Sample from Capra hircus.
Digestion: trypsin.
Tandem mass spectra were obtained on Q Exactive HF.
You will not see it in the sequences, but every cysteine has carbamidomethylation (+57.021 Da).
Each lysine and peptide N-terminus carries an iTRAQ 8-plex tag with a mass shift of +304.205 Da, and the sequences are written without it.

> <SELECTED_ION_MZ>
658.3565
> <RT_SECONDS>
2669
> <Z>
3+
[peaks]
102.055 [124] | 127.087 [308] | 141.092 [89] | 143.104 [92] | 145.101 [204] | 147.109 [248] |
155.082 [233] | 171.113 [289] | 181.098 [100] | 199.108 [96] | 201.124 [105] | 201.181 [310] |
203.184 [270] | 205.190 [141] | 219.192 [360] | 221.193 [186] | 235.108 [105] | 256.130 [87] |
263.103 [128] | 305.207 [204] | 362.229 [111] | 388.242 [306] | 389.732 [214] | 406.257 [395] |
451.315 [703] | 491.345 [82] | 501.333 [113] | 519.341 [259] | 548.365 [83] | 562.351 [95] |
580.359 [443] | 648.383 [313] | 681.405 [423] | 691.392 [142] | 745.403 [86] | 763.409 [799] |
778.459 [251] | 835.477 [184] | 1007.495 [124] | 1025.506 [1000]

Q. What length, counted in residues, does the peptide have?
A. It has 12 residues.

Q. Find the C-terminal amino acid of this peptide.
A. Lysine [K].

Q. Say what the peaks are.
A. 451.315 y1 +K; 580.359 y2 +E; 681.405 y3 +T; 778.459 y4 +P; 389.732 y4++; 835.477 y5 +G; 406.257 b1 +T; 519.341 b2 +L; 648.383 b3 +E; 763.409 b4 +D; 1025.506 b6 +FD; 562.351 y2-H2O; 501.333 b2-H2O; 745.403 b4-H2O; 1007.495 b6-H2O; 491.345 a2; 127.087 GP-CO internal; 155.082 GP internal; 171.113 LG internal; 199.108 PT internal; 235.108 DF-CO internal; 256.130 GPT internal; 263.103 DF internal; 102.055 imm E

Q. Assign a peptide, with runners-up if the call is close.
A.
#1 TLEDFDLGPTEK: high

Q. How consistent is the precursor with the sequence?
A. The computed m/z is 658.3611; the error is therefore -7.0 ppm.

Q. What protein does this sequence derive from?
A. Citramalyl-CoA lyase, mitochondrial (CLYBL, A0A8C2NT89), residues 200 to 211.